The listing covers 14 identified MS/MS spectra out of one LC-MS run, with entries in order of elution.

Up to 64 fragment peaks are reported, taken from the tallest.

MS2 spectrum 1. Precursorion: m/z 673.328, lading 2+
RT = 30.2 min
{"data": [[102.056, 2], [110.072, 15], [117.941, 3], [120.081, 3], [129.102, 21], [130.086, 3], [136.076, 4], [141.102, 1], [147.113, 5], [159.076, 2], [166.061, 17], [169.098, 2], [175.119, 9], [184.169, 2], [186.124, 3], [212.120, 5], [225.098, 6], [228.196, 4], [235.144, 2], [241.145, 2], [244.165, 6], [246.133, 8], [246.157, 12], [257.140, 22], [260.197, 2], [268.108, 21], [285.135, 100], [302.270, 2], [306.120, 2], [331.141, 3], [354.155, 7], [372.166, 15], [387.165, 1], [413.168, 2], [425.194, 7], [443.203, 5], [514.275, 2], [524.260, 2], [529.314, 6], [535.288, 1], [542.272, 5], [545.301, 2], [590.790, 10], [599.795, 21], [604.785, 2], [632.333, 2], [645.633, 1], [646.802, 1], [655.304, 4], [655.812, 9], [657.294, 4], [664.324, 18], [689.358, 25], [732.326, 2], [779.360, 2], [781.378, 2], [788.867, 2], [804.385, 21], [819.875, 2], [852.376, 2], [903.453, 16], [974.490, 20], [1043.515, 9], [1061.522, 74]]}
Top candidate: FHSAVDGSAVEAR
Chance of being right: 0.99
Labelled peaks:
285.135: b2
1061.522: y11
689.358: y7
257.140: a2
804.385: y8
599.795: y12^2
974.490: y10
664.324: precursor-H2O^2
903.453: y9
372.166: b3
110.072: immonium H
246.157: y2
590.790: y12-H2O^2
175.119: y1
1043.515: y11-H2O
354.155: b3-H2O
425.194: b4-H2O
225.098: internal-HS
443.203: b4
542.272: b5
657.294: b6
120.081: immonium F
159.076: internal-SA
102.056: immonium E
514.275: a5
545.301: y5
524.260: b5-H2O
632.333: y6

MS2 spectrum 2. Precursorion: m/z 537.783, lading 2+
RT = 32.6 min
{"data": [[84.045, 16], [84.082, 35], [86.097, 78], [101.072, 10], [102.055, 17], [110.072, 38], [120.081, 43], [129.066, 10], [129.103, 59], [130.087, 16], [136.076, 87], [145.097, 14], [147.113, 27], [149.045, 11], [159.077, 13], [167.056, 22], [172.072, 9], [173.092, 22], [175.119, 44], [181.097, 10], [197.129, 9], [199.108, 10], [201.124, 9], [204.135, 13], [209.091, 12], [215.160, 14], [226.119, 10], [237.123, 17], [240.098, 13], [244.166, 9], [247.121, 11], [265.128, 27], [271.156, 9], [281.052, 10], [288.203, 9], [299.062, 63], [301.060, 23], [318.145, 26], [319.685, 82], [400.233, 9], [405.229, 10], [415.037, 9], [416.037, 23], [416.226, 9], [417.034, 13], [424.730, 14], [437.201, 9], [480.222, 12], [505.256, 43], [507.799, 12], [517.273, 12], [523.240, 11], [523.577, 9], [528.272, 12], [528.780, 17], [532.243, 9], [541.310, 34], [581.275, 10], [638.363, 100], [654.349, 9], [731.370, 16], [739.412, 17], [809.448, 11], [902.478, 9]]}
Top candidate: ATYTPPAPTR
Chance of being right: 0.99
Labelled peaks:
638.363: y6
136.076: immonium Y
319.685: y6^2
175.119: y1
541.310: y5
318.145: b3-H2O
173.092: b2
739.412: y7
528.780: precursor-H2O^2
145.097: a2
271.156: y5^2
902.478: y8
437.201: b4

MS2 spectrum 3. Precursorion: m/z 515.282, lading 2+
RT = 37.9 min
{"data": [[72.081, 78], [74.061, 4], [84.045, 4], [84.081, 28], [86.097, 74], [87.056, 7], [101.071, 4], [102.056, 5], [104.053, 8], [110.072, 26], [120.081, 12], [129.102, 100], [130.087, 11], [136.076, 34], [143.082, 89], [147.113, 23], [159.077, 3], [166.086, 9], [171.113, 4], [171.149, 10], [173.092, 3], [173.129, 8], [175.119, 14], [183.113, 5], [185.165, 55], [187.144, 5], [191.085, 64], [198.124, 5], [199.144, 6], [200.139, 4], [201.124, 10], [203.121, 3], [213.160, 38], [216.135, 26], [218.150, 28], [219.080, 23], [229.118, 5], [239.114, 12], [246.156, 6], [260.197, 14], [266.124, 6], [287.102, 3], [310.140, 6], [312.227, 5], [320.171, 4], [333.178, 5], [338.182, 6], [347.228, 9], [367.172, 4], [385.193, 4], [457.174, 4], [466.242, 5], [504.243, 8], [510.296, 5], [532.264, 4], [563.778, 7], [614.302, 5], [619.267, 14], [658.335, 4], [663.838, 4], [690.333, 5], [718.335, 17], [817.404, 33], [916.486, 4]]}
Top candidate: IVVVDEEAR
Chance of being right: 0.99
Labelled peaks:
72.081: immonium V
86.097: immonium L/I
185.165: a2
213.160: b2
817.404: y7
718.335: y6
175.119: y1
619.267: y5
504.243: y4
310.140: y5^2
246.156: y2
102.056: immonium E
312.227: b3
84.045: immonium E-H2O
916.486: y8

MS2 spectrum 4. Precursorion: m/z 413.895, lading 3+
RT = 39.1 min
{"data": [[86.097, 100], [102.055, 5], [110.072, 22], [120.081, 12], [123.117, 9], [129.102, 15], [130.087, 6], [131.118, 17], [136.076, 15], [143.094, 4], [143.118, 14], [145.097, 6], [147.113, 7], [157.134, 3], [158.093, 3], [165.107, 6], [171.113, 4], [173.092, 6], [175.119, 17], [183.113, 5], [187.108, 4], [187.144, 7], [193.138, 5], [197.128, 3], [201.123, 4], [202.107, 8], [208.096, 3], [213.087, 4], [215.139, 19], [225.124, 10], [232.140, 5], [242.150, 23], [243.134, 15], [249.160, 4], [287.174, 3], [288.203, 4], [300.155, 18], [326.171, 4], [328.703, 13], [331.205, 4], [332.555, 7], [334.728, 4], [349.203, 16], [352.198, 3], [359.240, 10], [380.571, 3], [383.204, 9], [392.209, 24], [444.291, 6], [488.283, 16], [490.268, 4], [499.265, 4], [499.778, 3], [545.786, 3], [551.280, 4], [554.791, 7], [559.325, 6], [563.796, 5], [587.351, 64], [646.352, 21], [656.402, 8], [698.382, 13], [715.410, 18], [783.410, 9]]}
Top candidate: LETLHSDIVGR
Chance of being right: 0.99
Labelled peaks:
86.097: immonium L/I
392.209: y7^2
110.072: immonium H
646.352: y6
215.139: a2
175.119: y1
243.134: b2
225.124: b2-H2O
383.204: y7-H2O^2
783.410: y7
554.791: y10-H2O^2
559.325: y5
444.291: y4
563.796: y10^2
102.055: immonium E
232.140: y2
326.171: b3-H2O
331.205: y3
490.268: y9-H2O^2
158.093: y1-NH3
352.198: internal-TLH

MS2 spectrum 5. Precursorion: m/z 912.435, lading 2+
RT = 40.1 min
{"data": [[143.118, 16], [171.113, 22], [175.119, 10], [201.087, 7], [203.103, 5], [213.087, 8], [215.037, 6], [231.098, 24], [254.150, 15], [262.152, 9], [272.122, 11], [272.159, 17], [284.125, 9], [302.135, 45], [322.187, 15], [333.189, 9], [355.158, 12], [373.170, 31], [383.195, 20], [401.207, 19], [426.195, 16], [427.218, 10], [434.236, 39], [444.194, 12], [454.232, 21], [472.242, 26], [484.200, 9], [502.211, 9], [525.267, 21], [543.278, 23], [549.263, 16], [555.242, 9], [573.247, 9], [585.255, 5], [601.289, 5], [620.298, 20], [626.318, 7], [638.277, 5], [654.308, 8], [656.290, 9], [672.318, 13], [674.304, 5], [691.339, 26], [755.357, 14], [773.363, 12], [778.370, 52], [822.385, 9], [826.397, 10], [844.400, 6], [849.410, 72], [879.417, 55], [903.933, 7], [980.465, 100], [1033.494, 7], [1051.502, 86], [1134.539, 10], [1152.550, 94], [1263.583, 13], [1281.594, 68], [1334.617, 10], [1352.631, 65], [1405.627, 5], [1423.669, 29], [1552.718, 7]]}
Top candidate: AVTEAAETATTSAADTASR
Chance of being right: 0.99
Labelled peaks:
980.465: y10
1152.550: y12
1051.502: y11
1281.594: y13
1352.631: y14
879.417: y9
778.370: y8
302.135: internal-TEA
434.236: y4
373.170: internal-TEAA
1423.669: y15
472.242: b5
691.339: y7
231.098: internal-TE
543.278: b6
171.113: b2
525.267: b6-H2O
454.232: b5-H2O
620.298: y6
383.195: b4-H2O
401.207: b4
272.159: b3
143.118: a2
549.263: y5
254.150: b3-H2O
755.357: b8-H2O
1263.583: y13-H2O
672.318: b7
773.363: b8
272.122: internal-EAA
1134.539: y12-H2O
1334.617: y14-H2O
175.119: y1
826.397: b9-H2O
333.189: y3
284.125: internal-TEA-H2O
262.152: y2
213.087: internal-TE-H2O
654.308: b7-H2O
1033.494: y11-H2O
1552.718: y16
201.087: internal-EA
844.400: b9
203.103: internal-TT
674.304: y7-NH3

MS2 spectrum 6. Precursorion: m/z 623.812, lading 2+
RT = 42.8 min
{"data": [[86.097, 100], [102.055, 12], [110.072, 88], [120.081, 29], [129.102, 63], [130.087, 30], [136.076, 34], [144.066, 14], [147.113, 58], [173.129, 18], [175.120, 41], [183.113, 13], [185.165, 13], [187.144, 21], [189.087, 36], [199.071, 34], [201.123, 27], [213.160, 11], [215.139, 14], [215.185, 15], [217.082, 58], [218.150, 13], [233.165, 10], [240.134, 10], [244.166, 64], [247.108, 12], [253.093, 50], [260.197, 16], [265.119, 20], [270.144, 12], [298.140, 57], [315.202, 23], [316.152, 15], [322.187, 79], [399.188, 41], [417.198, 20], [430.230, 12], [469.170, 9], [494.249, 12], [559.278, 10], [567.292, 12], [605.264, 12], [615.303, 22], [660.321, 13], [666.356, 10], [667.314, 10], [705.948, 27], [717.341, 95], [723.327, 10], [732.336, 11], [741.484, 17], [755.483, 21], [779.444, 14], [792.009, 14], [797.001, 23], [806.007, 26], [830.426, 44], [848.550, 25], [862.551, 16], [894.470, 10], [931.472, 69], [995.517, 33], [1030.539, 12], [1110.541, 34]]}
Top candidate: DTVTLGTEDAPK
Chance of being right: 0.99
Labelled peaks:
86.097: immonium L/I
717.341: y7
931.472: y9
244.166: y2
129.102: y1-H2O
217.082: b2
147.113: y1
298.140: b3-H2O
830.426: y8
399.188: b4-H2O
189.087: a2
199.071: b2-H2O
130.087: y1-NH3
201.123: internal-TV
315.202: y3
615.303: precursor-NH3^2
187.144: internal-TL-CO
417.198: b4
173.129: internal-TV-CO
316.152: b3
215.139: internal-TL
183.113: internal-TV-H2O
660.321: y6
430.230: y4
102.055: immonium E
1030.539: y10
559.278: y5
Likely interfering peptide: HDTDLVSASFR, charge 2, m/z 624.30; its peaks: y1 175.120, b2 253.093, y2 322.187, b4 469.170, y5 567.292, y6 666.356, y7 779.444, y8 894.470, y9 995.517, y10 1110.541

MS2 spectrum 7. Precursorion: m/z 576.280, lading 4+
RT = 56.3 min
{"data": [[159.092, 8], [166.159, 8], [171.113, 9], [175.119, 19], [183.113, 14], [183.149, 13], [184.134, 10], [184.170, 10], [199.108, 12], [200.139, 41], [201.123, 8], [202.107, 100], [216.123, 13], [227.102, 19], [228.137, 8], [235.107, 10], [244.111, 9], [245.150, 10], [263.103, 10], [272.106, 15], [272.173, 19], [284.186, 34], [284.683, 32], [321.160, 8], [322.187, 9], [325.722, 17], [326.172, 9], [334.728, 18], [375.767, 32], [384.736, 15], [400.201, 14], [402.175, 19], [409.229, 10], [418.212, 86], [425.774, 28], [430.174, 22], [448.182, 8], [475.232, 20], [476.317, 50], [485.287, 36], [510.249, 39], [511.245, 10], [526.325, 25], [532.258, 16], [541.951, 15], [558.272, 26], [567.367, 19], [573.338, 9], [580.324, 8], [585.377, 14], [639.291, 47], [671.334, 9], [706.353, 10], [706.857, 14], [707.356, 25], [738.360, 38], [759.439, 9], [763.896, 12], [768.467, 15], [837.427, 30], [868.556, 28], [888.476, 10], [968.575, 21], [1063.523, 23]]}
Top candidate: NLDALHGEM(+15.99)KNPEVVEGMFR
Chance of being right: 0.90
Labelled peaks:
639.291: y5
200.139: a2
510.249: y4
738.360: y6
837.427: y7
1063.523: y9
175.119: y1
326.172: internal-PEV
322.187: y2
228.137: b2

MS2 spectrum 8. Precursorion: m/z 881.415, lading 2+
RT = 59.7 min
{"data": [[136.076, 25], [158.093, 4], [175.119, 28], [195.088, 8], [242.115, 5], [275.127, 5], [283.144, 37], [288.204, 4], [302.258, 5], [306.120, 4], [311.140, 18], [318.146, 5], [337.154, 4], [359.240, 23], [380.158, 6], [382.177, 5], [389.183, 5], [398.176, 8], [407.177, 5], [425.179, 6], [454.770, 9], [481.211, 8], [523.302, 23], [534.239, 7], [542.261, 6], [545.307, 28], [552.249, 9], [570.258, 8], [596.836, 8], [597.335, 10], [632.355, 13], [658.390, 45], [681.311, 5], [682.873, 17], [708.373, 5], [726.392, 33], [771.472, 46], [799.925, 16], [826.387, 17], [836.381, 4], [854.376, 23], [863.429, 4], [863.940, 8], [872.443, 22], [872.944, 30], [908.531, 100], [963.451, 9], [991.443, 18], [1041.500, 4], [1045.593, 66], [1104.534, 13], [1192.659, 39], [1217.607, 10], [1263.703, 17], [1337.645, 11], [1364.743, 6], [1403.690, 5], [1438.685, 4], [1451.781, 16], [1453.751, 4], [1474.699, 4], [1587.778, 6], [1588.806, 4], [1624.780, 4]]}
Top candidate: HGETPAELENSFFQR
Chance of being right: 0.90
Labelled peaks:
175.119: y1
1337.645: y11
195.088: b2
425.179: b4
306.120: b3-H2O
158.093: y1-NH3
1624.780: y14
1438.685: y12
Likely interfering peptide: YFSTAFHHILGEAIR, charge 2, m/z 881.46; its peaks: y2 288.204, b2 311.140, y3 359.240, y5 545.307, b5 570.258, y6 658.390, y7 771.472, y8 908.531, b8 991.443, y9 1045.593, b9 1104.534, y10 1192.659, b10 1217.607, y11 1263.703, y12 1364.743, y13 1451.781

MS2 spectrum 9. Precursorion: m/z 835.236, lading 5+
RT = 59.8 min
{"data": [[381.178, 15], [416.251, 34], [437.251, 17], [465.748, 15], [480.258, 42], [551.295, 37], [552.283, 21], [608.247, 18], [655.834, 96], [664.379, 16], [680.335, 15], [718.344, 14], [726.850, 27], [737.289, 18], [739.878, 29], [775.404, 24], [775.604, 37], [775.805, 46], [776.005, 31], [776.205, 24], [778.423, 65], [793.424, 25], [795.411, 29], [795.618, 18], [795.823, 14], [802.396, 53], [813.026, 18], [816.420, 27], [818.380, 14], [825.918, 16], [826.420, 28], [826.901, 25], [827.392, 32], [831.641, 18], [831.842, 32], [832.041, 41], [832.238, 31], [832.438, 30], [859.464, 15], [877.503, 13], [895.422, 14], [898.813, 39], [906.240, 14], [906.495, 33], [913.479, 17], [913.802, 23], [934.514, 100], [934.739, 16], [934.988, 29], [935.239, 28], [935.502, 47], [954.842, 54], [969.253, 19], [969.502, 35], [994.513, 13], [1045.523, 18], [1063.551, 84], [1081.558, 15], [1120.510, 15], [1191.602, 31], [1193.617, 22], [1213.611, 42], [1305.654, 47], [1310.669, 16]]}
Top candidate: LSVHDGAILTGELQYKPSLRDETAVPAPPADKGEAEPATK
Chance of being right: 0.90
Labelled peaks:
655.834: y13^2
954.842: b27^3
802.396: y8
1213.611: y12
832.041: precursor-NH3^5 iso1
898.813: b25^3
416.251: y4
906.495: b9
831.842: precursor-NH3^5
832.238: precursor-NH3^5 iso2
832.438: precursor-NH3^5 iso3
739.878: y15^2
816.420: y24^3
793.424: b8
775.404: b8-H2O
1193.617: b12
552.283: b5
1045.523: y10
831.641: precursor-H2O^5
913.479: y26^3
437.251: b4
1310.669: y13
680.335: b7
381.178: internal-PPAD
465.748: y9^2
1081.558: b31^3
Likely interfering peptide: AFM(+15.99)NQEGVNLAGTFR, charge 2, m/z 835.90; its peaks: y4 480.258, y5 551.295, b5 608.247, y6 664.379, b6 737.289, y7 778.423, y9 934.514, y10 1063.551, b10 1120.510, y12 1305.654

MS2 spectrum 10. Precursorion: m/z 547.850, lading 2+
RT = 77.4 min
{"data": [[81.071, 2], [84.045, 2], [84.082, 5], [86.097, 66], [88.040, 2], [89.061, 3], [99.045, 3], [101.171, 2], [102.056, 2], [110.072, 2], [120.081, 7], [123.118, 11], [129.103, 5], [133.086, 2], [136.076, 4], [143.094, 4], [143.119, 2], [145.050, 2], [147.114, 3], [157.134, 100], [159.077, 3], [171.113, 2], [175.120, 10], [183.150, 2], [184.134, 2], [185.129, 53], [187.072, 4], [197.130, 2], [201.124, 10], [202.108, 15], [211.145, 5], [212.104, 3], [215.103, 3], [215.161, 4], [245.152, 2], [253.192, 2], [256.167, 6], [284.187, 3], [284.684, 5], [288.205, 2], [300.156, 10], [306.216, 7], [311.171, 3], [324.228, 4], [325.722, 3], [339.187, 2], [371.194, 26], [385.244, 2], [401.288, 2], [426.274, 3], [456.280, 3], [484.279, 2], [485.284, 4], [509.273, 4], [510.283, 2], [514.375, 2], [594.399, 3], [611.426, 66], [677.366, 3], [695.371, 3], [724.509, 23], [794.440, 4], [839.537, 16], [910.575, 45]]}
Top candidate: AIADIPIILR
Chance of being right: 0.99
Labelled peaks:
157.134: a2
86.097: immonium L/I
611.426: y5
185.129: b2
910.575: y8
371.194: b4
724.509: y6
839.537: y7
175.120: y1
300.156: internal-IAD
306.216: y5^2
256.167: b3
211.145: internal-IP
324.228: internal-IPI
187.072: internal-AD
456.280: a5
159.077: internal-AD-CO
594.399: y5-NH3
183.150: internal-IP-CO
401.288: y3
288.205: y2
514.375: y4
88.040: immonium D
484.279: b5

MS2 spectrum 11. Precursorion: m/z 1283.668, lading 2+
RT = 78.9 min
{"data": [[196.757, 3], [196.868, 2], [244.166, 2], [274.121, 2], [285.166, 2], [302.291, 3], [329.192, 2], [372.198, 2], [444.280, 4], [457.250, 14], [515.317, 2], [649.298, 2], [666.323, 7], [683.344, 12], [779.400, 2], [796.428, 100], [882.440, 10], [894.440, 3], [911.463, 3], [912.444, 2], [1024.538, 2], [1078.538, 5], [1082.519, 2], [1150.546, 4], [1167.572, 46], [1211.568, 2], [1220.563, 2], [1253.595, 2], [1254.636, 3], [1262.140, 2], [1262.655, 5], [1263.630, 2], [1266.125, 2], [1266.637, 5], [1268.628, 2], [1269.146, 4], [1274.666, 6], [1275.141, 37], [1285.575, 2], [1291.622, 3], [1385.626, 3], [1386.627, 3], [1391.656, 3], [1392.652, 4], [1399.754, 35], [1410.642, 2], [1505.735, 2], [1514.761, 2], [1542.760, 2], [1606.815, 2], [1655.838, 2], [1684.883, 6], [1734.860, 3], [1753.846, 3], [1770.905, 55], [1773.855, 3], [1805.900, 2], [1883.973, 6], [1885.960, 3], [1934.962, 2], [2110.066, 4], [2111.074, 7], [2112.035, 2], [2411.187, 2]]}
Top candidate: RQSPLGNEGIDYLVLDIPEQGPR
Chance of being right: 0.99
Labelled peaks:
796.428: y7
1770.905: b16
1167.572: b11
1275.141: precursor-NH3^2
1399.754: y12
457.250: y4
683.344: y6
882.440: b8
666.323: y6-NH3
2111.074: b19 iso1
1274.666: precursor-H2O^2
1883.973: b17
1684.883: y15
2110.066: b19
1150.546: b11-NH3
911.463: y8
329.192: y3
779.400: y7-NH3
1024.538: y9
285.166: b2
372.198: b3

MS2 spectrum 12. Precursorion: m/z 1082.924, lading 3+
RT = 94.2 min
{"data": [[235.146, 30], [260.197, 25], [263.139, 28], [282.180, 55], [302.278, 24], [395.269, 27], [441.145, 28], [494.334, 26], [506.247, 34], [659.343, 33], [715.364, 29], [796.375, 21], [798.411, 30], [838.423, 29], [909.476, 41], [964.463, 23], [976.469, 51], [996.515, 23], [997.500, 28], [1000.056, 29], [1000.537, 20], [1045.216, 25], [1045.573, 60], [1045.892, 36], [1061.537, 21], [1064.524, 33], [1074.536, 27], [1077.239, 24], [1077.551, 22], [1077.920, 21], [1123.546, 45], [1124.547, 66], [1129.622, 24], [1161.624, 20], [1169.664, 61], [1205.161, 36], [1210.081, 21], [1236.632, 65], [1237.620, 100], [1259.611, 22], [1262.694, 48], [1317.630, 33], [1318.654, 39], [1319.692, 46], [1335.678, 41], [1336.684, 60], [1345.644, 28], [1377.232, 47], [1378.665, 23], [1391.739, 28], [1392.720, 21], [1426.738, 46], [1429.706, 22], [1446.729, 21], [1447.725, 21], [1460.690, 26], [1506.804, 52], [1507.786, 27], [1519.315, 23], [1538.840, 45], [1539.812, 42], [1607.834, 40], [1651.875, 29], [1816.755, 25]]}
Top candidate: IPALVDNDAPGGKPLHLFETGNILLYLAER
Chance of being right: 0.90
Labelled peaks:
1169.664: y21^2
282.180: b3
1262.694: y11
1377.232: y25^2
1319.692: y24^2
1426.738: y26^2
1538.840: y13
909.476: b9
1205.161: y22^2
798.411: b16^2
1651.875: y14
838.423: b8
1000.056: y17^2
1391.739: y12
395.269: b4
494.334: b5
1045.216: y29^3
1077.239: precursor-NH3^3

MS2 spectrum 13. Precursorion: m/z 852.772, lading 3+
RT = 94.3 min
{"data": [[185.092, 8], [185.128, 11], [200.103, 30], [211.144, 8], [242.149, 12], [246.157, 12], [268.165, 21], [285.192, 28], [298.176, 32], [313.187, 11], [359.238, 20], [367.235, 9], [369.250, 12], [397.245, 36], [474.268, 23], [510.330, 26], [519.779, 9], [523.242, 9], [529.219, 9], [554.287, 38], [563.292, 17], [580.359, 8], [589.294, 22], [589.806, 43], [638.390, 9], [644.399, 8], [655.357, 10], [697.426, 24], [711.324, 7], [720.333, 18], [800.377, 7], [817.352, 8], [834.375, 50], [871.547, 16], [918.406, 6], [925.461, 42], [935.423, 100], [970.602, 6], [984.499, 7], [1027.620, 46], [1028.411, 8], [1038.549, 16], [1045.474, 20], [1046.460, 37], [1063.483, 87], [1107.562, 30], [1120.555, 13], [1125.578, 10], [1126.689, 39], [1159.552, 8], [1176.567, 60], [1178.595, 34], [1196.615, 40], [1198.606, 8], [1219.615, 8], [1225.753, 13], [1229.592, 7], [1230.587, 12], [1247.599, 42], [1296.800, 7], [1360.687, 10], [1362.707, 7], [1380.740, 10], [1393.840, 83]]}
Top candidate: SPLVIGADGDISALAIQTNMDDLAR
Chance of being right: 0.99
Labelled peaks:
935.423: y8
1063.483: y9
1176.567: y10
834.375: y7
925.461: b10
1247.599: y11
1196.615: b13
1046.460: y9-NH3
397.245: b4
1178.595: b13-H2O
298.176: b3
1107.562: b12-H2O
510.330: b5
474.268: y4
589.294: y5
1045.474: y9-H2O
359.238: y3
720.333: y6
1038.549: b11
242.149: internal-IQ
369.250: a4
246.157: y2
1230.587: y11-NH3
185.128: internal-AL
1125.578: b12
1360.687: y12
1380.740: b15
523.242: y9-H2O^2
638.390: b7
1159.552: y10-NH3
817.352: y7-NH3
185.092: b2
211.144: internal-PL
1229.592: y11-H2O
918.406: y8-NH3
Likely interfering peptide: AAGLPAVVGVVQGLDVLK, charge 2, m/z 853.51; its peaks: b3 200.103, b4 313.187, y6 644.399, y10 1027.620, y11 1126.689, y12 1225.753, y14 1393.840

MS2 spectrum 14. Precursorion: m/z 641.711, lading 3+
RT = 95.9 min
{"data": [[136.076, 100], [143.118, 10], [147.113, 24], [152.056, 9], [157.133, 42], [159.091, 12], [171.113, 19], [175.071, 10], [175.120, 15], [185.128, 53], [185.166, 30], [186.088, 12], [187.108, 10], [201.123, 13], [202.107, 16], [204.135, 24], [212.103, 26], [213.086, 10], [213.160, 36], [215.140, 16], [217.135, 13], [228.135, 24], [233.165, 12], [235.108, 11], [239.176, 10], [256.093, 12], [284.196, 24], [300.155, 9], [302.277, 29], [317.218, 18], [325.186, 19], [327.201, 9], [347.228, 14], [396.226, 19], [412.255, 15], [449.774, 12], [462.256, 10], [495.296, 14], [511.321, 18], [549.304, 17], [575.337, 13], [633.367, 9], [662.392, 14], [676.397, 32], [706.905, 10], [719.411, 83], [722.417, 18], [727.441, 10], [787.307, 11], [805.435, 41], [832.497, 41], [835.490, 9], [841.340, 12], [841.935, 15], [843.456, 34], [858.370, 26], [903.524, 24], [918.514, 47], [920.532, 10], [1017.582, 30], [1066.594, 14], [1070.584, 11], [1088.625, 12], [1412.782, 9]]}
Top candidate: ALVAGVPNLAVLETLDTVK
Chance of being right: 0.99
Labelled peaks:
185.128: b2
918.514: y8
157.133: a2
805.435: y7
676.397: y6
1017.582: y9
147.113: y1
284.196: b3
228.135: internal-VAG
396.226: internal-PNLA
325.186: internal-PNL
722.417: b8
511.321: b6
412.255: b5
347.228: y3
575.337: y5
1088.625: y10
706.905: y13^2
462.256: y4
835.490: b9
327.201: internal-VAGV
1412.782: y13
Likely interfering peptide: DSANAGEAAAYAIGLTMLGK, charge 3, m/z 641.99; its peaks: y2 204.135, y3 317.218, y5 549.304, y6 662.392, y7 719.411, y8 832.497, y10 1066.594

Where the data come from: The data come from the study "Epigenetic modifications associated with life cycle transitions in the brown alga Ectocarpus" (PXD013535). The sample material stems from Ectocarpus siliculosus. The sample: strain: Ec32; material: histones from isolated nuclei; extract: acid-extracted histones, SDS-PAGE gel band, protease digest. Protease used: trypsin. The instrument in this experiment was Q Exactive HF-X; ions were fragmented by HCD.